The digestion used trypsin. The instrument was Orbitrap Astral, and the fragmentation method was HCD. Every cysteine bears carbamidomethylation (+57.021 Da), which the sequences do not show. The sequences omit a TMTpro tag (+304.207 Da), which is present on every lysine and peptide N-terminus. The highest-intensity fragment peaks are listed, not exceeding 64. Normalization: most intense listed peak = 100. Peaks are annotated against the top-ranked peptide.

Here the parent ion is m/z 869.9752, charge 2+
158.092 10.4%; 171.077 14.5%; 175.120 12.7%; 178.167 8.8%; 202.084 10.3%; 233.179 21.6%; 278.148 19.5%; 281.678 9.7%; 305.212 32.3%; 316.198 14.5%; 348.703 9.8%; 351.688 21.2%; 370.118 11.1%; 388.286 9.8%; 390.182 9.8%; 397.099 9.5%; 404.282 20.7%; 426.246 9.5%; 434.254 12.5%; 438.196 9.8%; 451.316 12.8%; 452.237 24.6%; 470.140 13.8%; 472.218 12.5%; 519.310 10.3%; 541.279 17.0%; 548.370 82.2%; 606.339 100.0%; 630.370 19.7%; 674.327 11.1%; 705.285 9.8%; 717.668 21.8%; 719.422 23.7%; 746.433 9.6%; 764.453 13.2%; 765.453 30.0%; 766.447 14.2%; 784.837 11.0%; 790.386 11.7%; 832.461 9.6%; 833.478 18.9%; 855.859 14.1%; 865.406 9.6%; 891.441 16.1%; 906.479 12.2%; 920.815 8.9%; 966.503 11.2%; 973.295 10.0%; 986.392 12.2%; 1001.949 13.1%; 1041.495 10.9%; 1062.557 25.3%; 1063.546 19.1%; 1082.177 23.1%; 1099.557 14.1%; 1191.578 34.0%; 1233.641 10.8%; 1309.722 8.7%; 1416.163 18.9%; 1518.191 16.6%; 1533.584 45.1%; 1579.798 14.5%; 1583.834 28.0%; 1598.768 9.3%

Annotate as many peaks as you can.
* 606.34 = b3
* 548.37 = y2
* 1191.58 = b8
* 305.21 = cleaved tag
* 719.42 = b4
* 404.28 = b1
* 451.32 = y1
* 906.48 = y5

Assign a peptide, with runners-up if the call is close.
- VSDINDNEPK: 99%

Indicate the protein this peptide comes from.
Cadherin-19 (CDH19, Q9H159), residues 138 to 147.

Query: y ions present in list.
y1, y2 and y5.

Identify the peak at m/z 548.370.
You are looking at y2 at m/z 548.370, which corresponds to the last 2 residues (PK), charge 1+.